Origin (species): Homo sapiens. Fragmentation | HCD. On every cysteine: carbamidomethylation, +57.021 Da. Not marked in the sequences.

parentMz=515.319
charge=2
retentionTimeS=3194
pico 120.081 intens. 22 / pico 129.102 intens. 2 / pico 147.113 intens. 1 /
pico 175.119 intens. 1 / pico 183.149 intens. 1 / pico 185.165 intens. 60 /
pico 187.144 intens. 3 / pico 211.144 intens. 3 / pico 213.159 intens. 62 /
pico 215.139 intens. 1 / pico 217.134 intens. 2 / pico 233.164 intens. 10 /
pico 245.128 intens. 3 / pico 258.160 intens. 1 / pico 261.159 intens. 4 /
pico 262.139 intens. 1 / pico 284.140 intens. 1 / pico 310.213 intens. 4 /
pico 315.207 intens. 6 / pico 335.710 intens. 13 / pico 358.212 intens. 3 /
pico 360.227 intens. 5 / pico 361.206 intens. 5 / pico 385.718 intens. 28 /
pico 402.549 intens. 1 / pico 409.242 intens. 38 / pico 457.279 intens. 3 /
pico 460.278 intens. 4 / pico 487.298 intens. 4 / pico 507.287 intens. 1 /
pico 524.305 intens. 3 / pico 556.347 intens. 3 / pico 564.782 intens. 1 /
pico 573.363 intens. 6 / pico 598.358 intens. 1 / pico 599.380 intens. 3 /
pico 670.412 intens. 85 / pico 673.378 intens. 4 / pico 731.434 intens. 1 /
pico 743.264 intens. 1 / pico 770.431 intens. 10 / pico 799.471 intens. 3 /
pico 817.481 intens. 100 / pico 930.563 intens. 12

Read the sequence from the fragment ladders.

For precursor m/z 515.319 and charge 2+: neutral mass 1028.623 Da.

y-ion ladder, read starting at the C-terminus, from H2O plus a proton (19.018):
y1 147.113: +128.095 = K
y2 262.139: +115.026 = D
y3 361.206: +99.067 = V
y4 460.278: +99.072 = V
y5 573.363: +113.085 = L/I
y6 670.412: +97.049 = P
y7 817.481: +147.069 = F
y8 930.563: +113.082 = L/I
MH+ minus the last y ion: 99.07 = V

b series | from N-terminus | start H+ (1.007):
b2 213.159: +212.152 = perhaps L/I + V (order unknown)
b3 360.227: +147.068 = F
b4 457.279: +97.052 = P

The peptide that matches is VLFPLVVDK, with a calculated mass of 1028.627 Da. The ladders do not distinguish L from I.

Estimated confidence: 99%
What each peak is:
817.481	y7
670.412	y6
213.159	b2
185.165	a2
409.242	y7 2+
120.081	F immonium
335.710	y6 2+
930.563	y8
233.164	int(LF-CO)
573.363	y5
360.227	b3
361.206	y3
310.213	int(PLV)
261.159	int(LF)
460.278	y4
799.471	y7-H2O
211.144	int(PL)
457.279	b4
358.212	int(LFP)
245.128	int(FP)
524.305	int(PLVVD)
217.134	int(FP-CO)
129.102	y1-H2O
262.139	y2
183.149	int(PL-CO)
147.113	y1